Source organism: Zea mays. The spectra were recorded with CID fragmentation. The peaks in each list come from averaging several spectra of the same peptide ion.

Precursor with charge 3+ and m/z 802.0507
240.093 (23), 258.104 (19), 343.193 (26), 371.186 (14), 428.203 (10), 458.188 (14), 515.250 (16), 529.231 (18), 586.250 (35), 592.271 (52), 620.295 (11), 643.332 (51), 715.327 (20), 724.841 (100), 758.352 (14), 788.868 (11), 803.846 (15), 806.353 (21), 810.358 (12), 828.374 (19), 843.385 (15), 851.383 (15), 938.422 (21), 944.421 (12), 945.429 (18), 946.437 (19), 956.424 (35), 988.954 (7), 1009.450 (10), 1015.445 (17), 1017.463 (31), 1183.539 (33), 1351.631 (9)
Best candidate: [+42.0106]-ASGIGSGQQQPPAPAADADPGAVGDK
Conf.: 90%
Not ruled out: none
Calculated monoisotopic mass: 2403.1302 Da; Residues whose order the peaks leave open: A1-G3, G7-Q9, P12-A13, P14-A15, D17-A18, P20-K26
Ion assignments:
| m/z | ion |
|---|---|
| 240.09 | b3-18 |
| 258.10 | b3 |
| 343.19 | a4 |
| 371.19 | b4 |
| 428.20 | b5 |
| 592.27 | y13^2 |
| 643.33 | y7 |
| 724.84 | y16^2 |
| 758.35 | y8 |
| 788.87 | y17^2 |
| 810.36 | b9-18 |
| 828.37 | b9 |
| 938.42 | b10-18 |
| 944.42 | y10 |
| 945.43 | y20^2 |
| 956.42 | b10 |
| 988.95 | y21^2 |
| 1015.45 | y11 |
| 1017.46 | y22^2 |
| 1183.54 | y13 |
| 1351.63 | y15 |